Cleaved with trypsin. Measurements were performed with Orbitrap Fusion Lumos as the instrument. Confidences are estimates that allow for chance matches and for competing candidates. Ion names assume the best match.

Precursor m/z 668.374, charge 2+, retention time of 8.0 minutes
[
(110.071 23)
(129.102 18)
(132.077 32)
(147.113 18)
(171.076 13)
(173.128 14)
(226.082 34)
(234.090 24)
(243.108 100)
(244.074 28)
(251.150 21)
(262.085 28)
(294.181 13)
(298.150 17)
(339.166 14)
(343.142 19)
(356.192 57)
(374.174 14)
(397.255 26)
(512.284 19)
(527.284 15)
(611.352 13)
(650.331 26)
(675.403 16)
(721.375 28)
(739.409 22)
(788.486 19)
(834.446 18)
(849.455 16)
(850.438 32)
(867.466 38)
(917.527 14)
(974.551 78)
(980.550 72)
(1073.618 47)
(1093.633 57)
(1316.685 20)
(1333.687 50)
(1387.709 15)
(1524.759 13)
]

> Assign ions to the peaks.
ion	m/z
y1	147.113
y3	397.255
y4	512.284
y5	611.352
y6	739.409
y7	867.466
y8	980.550
y9	1093.633
b2	243.108
b3	356.192
y1-H2O	129.102
y7-H2O	849.455
y7-NH3	850.438
b2-NH3	226.082
b3-NH3	339.166
int. HL	251.150
imm H	110.071

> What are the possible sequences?
1. NQLLQQVDHLK (confidence 99%)

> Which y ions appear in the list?
y1, y3, y4, y5, y6, y7, y8 and y9.